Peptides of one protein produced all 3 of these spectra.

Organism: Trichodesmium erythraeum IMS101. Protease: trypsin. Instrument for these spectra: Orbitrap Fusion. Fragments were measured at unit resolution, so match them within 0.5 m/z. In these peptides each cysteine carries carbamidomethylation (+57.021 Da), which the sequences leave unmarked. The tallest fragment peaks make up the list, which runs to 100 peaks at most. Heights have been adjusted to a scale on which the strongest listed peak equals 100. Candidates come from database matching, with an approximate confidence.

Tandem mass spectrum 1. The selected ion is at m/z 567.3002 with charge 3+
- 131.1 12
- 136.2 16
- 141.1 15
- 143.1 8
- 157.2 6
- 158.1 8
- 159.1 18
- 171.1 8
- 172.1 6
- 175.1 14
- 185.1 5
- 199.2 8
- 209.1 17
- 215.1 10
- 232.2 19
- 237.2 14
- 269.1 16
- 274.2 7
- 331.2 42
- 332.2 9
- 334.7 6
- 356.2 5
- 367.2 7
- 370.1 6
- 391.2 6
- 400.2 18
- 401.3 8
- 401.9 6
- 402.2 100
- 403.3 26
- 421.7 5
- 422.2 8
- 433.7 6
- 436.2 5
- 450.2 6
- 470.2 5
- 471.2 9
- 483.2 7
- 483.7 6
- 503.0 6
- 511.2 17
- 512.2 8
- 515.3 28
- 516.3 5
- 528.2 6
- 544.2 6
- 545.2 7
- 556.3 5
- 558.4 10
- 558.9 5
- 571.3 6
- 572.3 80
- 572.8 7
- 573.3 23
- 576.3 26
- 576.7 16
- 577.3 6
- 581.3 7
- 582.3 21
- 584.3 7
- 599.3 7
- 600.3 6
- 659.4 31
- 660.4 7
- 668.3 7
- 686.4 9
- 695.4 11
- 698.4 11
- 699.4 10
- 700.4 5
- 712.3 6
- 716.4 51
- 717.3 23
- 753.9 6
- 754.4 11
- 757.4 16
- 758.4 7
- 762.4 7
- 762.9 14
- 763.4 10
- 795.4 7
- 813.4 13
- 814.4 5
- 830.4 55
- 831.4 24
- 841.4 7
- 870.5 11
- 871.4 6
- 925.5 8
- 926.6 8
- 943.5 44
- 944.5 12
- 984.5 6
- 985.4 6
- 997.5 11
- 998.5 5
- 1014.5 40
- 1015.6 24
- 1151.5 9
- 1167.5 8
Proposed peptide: GTQYVHALNGSGLAVGR
Conf.: 99%
Assigned peaks: 131.1 a2, 136.2 Y immonium, 141.1 b2-H2O, 159.1 b2, 175.1 y1, 215.1 y2-NH3, 232.2 y2, 269.1 b3-H2O, 331.2 y3, 402.2 y4, 403.3 y4 M+1, 450.2 b4, 515.3 y5, 516.3 y5 M+1, 572.3 y6, 576.3 y12++, 659.4 y7, 660.4 y7 M+1, 668.3 b6-H2O, 686.4 b6, 698.4 y8-H2O or y14-H2O++, 716.4 y8, 717.3 y8 M+1, 754.4 b16-H2O++, 757.4 b7, 758.4 b7 M+1, 763.4 b16++, 830.4 y9, 831.4 y9 M+1, 870.5 b8, 871.4 b8 M+1, 943.5 y10, 944.5 y10 M+1, 984.5 b9, 997.5 y11-NH3, 998.5 y11-NH3 M+1, 1014.5 y11, 1015.6 y11 M+1, 1151.5 y12

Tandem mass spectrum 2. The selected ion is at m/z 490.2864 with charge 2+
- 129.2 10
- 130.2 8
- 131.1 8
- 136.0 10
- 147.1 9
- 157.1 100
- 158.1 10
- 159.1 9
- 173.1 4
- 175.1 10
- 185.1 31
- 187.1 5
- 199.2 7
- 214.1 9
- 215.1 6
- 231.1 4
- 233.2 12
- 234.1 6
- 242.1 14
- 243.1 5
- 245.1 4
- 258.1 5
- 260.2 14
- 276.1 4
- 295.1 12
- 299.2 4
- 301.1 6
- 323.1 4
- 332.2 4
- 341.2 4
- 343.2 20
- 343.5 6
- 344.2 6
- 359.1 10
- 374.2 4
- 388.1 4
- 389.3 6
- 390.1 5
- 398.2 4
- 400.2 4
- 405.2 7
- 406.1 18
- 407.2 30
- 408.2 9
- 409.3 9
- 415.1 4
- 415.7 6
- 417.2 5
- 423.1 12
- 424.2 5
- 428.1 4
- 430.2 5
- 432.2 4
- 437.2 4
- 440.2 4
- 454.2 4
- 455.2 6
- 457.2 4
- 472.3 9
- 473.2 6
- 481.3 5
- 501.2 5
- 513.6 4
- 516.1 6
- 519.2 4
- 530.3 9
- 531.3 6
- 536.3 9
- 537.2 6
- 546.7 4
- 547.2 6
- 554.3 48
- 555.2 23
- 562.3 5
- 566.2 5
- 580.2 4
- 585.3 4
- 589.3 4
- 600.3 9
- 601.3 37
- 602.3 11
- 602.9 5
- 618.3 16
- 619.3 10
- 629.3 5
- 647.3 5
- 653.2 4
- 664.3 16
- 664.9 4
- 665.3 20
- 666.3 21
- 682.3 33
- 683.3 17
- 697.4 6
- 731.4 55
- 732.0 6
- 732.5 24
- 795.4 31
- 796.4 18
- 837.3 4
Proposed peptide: AIIQFM[Oxidation]LK
Conf.: 99%
Assigned peaks: 129.2 y1-H2O, 147.1 y1, 157.1 a2, 185.1 b2, 242.1 y2-H2O, 260.2 y2, 407.2 y3, 408.2 y3 M+1, 554.3 y4, 555.2 y4 M+1, 665.3 y5-NH3, 682.3 y5, 683.3 y5 M+1, 795.4 y6, 796.4 y6 M+1

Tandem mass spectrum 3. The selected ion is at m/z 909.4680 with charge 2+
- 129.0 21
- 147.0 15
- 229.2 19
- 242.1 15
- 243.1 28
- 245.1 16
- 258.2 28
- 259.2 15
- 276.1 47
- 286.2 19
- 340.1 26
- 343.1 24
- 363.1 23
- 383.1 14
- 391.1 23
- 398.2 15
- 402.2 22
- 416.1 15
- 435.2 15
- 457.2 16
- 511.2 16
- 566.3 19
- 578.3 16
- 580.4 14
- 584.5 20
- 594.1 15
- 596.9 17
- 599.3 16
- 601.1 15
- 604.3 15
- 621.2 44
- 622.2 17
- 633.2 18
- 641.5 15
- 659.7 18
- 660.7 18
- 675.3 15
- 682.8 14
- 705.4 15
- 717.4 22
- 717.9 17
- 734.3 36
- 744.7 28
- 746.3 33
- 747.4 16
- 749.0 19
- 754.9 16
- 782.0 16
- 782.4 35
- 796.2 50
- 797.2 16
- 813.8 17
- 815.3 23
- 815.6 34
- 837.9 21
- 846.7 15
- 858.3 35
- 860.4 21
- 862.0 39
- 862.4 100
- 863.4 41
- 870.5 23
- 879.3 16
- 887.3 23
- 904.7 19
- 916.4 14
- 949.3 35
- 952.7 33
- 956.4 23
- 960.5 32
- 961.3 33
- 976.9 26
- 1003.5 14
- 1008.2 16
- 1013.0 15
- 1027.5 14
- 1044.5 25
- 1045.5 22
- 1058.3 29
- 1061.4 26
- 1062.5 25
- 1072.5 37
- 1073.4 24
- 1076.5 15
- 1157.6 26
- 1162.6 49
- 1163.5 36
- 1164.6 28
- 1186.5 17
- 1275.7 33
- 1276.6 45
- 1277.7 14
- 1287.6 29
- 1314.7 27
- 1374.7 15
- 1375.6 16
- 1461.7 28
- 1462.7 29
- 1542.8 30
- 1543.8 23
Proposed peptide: RGEYDLQPIIELDEK
Conf.: 99%
Assigned peaks: 129.0 y1-H2O or a1, 147.0 y1, 276.1 y2, 343.1 b3, 391.1 y3, 599.3 y10++, 604.3 b5-NH3, 621.2 b5, 622.2 b5 M+1, 633.2 y5, 734.3 b6, 746.3 y6, 747.4 y6 M+1, 862.4 b7, 863.4 b7 M+1, 956.4 y8, 1044.5 a9, 1072.5 b9, 1073.4 b9 M+1, 1157.6 a10, 1314.7 b11, 1542.8 b13, 1543.8 b13 M+1

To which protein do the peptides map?
Serine--tRNA ligase (serS, Q10YR2).

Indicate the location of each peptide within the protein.
RGEYDLQPIIELDEK (21-35), AIIQFMLK (180-187), GTQYVHALNGSGLAVGR (378-394).

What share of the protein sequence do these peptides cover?
40 out of 425 residues (9%).